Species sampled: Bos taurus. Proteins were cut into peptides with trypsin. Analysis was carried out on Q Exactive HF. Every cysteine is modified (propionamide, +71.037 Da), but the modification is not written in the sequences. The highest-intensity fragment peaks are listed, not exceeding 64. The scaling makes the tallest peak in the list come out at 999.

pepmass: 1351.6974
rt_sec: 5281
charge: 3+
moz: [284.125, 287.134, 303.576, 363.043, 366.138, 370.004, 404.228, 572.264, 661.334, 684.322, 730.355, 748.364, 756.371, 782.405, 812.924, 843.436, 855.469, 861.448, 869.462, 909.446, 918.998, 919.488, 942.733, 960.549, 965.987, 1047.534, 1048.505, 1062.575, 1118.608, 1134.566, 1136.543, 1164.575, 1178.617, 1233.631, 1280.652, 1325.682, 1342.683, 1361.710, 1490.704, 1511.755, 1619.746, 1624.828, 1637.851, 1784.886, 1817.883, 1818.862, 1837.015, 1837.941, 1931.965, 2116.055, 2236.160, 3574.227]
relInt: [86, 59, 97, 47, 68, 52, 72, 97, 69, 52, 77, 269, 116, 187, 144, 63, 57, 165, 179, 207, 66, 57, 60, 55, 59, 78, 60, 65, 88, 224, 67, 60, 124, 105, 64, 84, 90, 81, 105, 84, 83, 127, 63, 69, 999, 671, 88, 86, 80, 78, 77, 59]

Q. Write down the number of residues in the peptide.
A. 36 residues in total.

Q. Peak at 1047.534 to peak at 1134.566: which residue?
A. The residue mass of serine (S) is 87.032, which matches the gap of 87.032.

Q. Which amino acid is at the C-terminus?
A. The residue is lysine (K).

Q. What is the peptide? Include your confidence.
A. AKGGEEPLPEGLFWLLVTGQIPTEEQVSWLSQEWAK
Confidence: high

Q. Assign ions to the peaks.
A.
int(PEG) 284.125
int(TGQ) 287.134
y3+ 404.228
b6+ 572.264
y5+ 661.334
int(PTEEQV) 684.322
y6-H2O+ 730.355
y6+ 748.364
b14++ 756.371
b8+ 782.405
b15++ 812.924
y7-H2O+ 843.436
y7+ 861.448
b16++ 869.462
y15++ 909.446
b17++ 918.998
y16++ 965.987
y8+ 1047.534
b11-NH3+ 1048.505
b21++ 1118.608
y9+ 1134.566
b12+ 1178.617
y10+ 1233.631
b13+ 1325.682
y11+ 1361.710
y12+ 1490.704
b14+ 1511.755
y13+ 1619.746
b15+ 1624.828
y15+ 1817.883
b17+ 1837.015
y18+ 2116.055
b21+ 2236.160